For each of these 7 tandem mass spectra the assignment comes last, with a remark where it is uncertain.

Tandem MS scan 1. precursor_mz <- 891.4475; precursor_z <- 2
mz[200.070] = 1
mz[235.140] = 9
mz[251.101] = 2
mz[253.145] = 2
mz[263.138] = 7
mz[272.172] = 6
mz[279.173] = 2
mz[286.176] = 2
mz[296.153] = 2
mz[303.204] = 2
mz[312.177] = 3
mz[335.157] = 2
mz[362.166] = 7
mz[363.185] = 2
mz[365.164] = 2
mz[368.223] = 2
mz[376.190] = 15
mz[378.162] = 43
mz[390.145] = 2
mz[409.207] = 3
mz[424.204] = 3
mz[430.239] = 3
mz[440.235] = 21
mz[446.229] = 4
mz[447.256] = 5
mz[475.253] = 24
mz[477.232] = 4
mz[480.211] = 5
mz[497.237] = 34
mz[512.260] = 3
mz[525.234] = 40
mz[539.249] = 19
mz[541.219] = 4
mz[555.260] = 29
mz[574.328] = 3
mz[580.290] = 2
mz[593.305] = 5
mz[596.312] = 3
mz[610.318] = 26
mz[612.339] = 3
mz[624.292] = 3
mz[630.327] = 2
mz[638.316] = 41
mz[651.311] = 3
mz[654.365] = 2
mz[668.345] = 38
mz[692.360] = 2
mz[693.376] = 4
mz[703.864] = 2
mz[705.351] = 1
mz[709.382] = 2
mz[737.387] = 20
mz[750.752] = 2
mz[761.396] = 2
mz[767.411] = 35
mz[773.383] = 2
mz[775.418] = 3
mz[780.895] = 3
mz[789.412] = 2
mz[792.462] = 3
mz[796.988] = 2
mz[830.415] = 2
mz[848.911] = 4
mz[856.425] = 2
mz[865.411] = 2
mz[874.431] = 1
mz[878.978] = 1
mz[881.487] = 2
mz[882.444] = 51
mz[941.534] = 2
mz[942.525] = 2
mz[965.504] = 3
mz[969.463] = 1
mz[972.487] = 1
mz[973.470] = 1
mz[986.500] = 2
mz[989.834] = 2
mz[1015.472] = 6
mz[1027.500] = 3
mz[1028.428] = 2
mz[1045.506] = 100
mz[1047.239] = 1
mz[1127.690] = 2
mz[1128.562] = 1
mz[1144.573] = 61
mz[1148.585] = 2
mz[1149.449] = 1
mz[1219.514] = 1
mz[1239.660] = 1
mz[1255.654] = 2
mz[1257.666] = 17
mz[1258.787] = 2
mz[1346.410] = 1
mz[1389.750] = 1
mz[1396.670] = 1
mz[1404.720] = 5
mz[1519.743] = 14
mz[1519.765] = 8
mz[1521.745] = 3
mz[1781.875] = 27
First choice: [-17.0265]-QQGEVIVGAQC[+57.0215]GNAVLR
Estimated probability: 80%
Precursor neutral mass: 1780.880 Da
Interpreted peaks: 497.237 [a5+], 525.234 [b5+], 610.318 [a6+], 612.339 [y6-NH3+], 638.316 [b6+], 737.387 [b7+], 789.412 [y7+], 882.444 [precursor-H2O++], 1045.506 [y10+], 1144.573 [y11+], 1257.666 [y12+]

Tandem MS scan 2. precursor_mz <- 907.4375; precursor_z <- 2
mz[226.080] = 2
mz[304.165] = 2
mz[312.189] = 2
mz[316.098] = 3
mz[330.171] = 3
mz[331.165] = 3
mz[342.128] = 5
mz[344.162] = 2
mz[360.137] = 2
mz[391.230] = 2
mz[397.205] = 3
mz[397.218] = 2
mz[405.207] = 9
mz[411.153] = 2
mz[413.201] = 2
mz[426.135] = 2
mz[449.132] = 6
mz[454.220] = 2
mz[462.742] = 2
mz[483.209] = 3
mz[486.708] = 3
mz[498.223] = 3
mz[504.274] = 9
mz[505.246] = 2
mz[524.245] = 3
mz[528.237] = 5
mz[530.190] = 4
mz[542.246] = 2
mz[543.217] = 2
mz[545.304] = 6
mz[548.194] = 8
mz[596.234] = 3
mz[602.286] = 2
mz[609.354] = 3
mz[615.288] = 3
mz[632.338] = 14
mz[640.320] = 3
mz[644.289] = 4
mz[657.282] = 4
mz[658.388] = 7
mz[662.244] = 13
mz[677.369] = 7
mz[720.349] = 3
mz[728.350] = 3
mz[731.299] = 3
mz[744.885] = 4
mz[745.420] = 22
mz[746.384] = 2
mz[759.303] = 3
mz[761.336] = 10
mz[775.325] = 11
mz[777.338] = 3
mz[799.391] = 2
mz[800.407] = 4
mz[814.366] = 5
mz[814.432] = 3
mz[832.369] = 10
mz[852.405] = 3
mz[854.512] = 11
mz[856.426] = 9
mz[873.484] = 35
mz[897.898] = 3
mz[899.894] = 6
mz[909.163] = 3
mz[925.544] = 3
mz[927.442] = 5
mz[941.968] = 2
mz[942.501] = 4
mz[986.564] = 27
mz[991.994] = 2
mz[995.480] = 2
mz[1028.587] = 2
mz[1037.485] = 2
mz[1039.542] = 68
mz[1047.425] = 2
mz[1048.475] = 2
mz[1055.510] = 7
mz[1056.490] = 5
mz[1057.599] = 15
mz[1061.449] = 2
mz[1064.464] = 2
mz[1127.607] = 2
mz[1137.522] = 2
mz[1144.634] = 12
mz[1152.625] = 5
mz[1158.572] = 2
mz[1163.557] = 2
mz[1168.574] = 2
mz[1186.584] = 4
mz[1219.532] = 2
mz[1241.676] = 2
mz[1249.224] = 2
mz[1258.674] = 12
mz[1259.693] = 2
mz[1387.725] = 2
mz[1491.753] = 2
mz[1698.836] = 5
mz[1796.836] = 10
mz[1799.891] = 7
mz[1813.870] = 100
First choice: DSMDVNIPQHANVAFR
Estimated probability: 99%
Calculated monoisotopic mass: 1812.8577 Da; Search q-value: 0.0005; Species: Mus musculus; Precursor neutral mass: 1812.860 Da
Interpreted peaks: 316.098 [b3-H2O+], 449.132 [b4+], 530.190 [b5-H2O+], 662.244 [b6+], 677.369 [y6+], 775.325 [b7+], 814.432 [y7+], 1039.542 [y9+], 1152.625 [y10+], 1698.836 [y15+], 1813.870 [precursor+]

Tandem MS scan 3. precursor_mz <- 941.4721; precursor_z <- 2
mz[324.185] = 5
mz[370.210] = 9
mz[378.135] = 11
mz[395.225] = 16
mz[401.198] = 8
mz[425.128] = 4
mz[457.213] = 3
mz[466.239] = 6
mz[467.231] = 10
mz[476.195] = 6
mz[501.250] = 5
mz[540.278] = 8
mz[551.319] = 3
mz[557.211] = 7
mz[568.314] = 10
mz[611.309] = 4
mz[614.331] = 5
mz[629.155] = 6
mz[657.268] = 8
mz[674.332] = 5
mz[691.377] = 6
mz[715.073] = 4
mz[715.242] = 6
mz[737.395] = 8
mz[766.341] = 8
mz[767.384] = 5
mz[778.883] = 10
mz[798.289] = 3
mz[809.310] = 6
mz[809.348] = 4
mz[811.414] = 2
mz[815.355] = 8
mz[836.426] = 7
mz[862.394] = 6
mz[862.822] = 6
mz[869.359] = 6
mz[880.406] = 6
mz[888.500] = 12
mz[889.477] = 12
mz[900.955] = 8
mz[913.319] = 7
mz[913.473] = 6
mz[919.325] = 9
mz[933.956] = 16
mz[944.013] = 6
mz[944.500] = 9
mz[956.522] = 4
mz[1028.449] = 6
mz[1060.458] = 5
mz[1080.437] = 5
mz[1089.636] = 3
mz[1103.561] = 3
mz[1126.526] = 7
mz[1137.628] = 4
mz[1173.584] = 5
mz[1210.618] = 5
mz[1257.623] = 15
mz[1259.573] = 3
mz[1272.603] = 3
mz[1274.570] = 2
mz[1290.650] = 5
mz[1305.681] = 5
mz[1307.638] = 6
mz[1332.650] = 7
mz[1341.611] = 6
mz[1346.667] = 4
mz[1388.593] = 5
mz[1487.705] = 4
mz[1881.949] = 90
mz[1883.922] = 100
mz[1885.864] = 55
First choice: [-17.0265]-QVIAGVGTLEQEHAQYR
Estimated probability: 90%
Calculated monoisotopic mass: 1880.9381 Da; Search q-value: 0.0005; Species: Mus musculus; Precursor neutral mass: 1880.930 Da
Interpreted peaks: 395.225 [b4+], 466.239 [y3+], 551.319 [b6+], 674.332 [y5+], 691.377 [b8-H2O+], 836.426 [y15++], 1173.584 [y9+], 1487.705 [y13+], 1881.949 [precursor+]

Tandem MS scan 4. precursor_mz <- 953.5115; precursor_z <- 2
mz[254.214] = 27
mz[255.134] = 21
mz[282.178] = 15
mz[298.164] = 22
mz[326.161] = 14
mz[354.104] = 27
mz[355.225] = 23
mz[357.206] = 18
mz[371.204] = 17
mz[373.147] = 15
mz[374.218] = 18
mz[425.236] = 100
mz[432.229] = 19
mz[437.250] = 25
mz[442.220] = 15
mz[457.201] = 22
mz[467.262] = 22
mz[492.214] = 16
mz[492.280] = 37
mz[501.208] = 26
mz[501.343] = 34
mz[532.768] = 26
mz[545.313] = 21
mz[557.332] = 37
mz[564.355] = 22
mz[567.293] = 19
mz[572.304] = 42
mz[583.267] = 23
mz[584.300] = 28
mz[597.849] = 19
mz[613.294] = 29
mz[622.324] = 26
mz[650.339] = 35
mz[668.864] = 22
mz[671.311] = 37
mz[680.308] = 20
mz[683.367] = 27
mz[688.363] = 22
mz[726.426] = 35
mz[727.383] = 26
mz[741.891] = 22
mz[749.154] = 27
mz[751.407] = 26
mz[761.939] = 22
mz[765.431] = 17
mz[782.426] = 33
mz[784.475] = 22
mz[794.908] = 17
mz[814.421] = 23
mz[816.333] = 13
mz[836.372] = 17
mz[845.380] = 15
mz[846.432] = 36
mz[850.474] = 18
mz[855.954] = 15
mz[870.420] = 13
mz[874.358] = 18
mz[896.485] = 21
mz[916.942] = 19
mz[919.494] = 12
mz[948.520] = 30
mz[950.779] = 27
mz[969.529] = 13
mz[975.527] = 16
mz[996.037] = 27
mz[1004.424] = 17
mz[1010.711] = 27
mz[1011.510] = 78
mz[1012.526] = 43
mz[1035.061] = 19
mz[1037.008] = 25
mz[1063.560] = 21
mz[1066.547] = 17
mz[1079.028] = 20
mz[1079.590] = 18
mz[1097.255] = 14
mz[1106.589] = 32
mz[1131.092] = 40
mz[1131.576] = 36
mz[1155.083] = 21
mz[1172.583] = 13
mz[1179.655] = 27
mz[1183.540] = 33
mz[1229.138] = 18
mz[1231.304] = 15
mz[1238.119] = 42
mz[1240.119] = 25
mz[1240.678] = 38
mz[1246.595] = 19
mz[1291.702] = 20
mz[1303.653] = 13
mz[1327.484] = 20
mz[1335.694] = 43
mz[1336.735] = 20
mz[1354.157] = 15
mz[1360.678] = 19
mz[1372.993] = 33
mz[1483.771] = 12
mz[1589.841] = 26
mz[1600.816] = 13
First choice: LIQGWELFGQLETFPK
Estimated probability: 90%
Calculated monoisotopic mass: 1905.0036 Da; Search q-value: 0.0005; Species: Mus musculus; Precursor neutral mass: 1905.008 Da
Interpreted peaks: 492.280 [y4+], 727.383 [b6+], 919.494 [y8+], 969.529 [b8-H2O+], 1066.547 [y9+], 1179.655 [y10+]

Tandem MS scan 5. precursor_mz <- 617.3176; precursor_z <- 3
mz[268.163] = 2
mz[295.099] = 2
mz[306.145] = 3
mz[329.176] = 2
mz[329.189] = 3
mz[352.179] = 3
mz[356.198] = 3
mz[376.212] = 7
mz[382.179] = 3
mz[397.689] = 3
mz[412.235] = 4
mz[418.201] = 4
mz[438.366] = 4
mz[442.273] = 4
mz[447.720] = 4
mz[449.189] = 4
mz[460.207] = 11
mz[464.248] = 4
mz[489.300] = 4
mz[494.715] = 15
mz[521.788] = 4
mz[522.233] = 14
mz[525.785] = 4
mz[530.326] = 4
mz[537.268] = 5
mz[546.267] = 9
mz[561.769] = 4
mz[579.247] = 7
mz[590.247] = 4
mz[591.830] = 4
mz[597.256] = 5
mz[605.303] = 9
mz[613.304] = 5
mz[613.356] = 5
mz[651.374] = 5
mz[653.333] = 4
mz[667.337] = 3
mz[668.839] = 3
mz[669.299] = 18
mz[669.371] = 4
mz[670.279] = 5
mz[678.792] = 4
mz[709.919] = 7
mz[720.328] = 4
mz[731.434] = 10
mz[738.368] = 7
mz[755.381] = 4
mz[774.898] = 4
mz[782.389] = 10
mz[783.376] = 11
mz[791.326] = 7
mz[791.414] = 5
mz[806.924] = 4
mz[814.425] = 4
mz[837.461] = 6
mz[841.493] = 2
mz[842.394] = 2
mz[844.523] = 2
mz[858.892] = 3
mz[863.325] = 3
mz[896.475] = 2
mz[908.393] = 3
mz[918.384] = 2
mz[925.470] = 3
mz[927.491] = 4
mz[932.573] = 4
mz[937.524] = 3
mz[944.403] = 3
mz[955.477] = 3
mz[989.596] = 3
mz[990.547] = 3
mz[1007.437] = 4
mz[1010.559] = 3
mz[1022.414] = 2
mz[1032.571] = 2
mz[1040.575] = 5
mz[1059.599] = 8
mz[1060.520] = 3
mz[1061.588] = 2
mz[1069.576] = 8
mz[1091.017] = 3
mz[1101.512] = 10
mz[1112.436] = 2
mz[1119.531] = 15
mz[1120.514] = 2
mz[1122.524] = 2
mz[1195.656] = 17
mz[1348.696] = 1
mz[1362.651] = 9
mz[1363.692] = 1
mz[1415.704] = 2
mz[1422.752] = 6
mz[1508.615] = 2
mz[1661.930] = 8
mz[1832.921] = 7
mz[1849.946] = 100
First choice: [-17.0265]-QGMKPEHAGSLIELAASK
Estimated probability: 90%
Calculated monoisotopic mass: 1848.9404 Da; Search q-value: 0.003; Species: Mus musculus; Precursor neutral mass: 1848.931 Da
Interpreted peaks: 376.212 [y4+], 460.207 [b9++], 489.300 [y5+], 494.715 [b10-H2O++], 521.788 [y11-NH3++], 731.434 [y7+], 844.523 [y8+], 925.470 [precursor++], 1059.599 [y11+], 1101.512 [b11-H2O+], 1119.531 [b11+], 1422.752 [y14+], 1849.946 [precursor+]

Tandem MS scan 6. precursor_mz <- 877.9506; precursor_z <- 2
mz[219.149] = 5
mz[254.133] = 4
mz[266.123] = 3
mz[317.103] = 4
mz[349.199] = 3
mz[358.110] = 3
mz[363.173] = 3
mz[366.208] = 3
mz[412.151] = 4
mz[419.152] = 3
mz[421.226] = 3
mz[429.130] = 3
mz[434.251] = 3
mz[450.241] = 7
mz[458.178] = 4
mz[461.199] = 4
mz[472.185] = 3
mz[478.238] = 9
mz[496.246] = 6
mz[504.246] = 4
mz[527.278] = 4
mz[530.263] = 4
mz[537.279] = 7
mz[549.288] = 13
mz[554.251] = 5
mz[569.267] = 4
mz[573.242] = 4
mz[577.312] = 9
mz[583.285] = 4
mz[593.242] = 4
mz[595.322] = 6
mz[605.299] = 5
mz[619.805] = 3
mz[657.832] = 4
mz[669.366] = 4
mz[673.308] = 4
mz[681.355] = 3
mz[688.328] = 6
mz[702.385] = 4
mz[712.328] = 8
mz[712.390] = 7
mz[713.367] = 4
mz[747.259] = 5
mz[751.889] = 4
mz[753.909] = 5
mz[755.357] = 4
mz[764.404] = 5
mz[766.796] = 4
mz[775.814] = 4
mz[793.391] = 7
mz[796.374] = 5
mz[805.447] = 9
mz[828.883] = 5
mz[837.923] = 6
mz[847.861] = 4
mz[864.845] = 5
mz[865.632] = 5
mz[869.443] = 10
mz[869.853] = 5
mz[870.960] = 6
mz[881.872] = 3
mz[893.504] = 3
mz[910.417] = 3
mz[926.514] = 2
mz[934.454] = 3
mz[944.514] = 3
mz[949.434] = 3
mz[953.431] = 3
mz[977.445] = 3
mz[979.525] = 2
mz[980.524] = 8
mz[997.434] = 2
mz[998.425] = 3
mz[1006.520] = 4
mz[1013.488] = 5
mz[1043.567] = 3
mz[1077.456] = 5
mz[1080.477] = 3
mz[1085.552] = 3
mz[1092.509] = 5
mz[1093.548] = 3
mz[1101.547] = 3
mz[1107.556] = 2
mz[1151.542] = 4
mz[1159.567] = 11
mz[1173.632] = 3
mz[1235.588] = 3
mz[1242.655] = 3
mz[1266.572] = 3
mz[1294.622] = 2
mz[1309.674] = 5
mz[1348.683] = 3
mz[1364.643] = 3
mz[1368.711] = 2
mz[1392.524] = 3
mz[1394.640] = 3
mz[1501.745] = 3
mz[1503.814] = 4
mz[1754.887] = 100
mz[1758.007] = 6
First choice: GSSTLHEVTTIVYGYK
Estimated probability: 90%
Calculated monoisotopic mass: 1753.8887 Da; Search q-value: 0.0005; Precursor neutral mass: 1753.887 Da
Interpreted peaks: 530.263 [y4+], 583.285 [b6+], 712.328 [b7+], 753.909 [y13-NH3++], 793.391 [b8-H2O+], 869.443 [precursor-NH3++], 926.514 [y8-H2O+], 944.514 [y8+], 1013.488 [b10+], 1043.567 [y9+], 1309.674 [y11+]

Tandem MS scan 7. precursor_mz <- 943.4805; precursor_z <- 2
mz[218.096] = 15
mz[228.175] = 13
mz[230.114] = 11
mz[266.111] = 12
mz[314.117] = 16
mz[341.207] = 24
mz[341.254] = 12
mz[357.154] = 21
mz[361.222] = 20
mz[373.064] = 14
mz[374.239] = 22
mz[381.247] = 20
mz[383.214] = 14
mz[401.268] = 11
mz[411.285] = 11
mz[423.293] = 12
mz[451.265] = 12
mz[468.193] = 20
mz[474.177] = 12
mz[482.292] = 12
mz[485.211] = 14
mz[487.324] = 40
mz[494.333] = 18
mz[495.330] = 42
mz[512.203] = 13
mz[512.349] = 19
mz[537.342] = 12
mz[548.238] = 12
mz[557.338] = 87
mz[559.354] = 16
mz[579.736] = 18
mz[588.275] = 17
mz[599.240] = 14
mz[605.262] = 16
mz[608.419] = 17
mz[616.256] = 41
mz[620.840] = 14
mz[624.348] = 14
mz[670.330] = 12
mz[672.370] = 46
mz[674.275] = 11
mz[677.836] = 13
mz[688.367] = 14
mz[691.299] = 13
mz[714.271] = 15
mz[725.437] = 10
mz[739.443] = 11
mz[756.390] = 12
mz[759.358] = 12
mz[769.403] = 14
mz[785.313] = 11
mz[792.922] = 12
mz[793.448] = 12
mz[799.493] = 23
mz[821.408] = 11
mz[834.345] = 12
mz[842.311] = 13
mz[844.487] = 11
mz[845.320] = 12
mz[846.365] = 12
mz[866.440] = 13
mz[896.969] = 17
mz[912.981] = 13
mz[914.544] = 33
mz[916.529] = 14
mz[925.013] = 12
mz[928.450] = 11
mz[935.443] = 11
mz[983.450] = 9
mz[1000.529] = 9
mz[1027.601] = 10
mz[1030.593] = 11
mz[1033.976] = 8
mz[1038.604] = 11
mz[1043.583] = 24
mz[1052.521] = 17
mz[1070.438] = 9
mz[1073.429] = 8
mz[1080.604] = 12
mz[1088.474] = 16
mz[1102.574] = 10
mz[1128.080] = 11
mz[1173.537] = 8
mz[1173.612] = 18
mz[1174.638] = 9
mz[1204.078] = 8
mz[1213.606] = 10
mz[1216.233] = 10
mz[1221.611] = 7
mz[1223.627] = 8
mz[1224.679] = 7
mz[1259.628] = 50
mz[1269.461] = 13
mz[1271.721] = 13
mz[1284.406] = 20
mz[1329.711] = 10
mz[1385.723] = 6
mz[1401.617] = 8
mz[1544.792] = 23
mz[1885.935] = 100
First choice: GPMQAMNEIDAQLLLNK
Estimated probability: 99%
Calculated monoisotopic mass: 1884.9438 Da; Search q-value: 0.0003; Species: Mus musculus; Precursor neutral mass: 1884.946 Da
Interpreted peaks: 374.239 [y3+], 468.193 [b5-NH3+], 485.211 [b5+], 487.324 [y4+], 599.240 [b6-NH3+], 616.256 [b6+], 799.493 [y7+], 842.311 [b8-NH3+], 866.440 [y15++], 914.544 [y8+], 1027.601 [y9+], 1070.438 [b10-NH3+], 1885.935 [precursor+]

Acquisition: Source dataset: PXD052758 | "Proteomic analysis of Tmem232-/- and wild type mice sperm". The specimen is from Mus musculus. Protease used: trypsin. The data come from timsTOF Pro. Processing: isotope clusters collapsed and converted to charge 1; other peaks left as measured.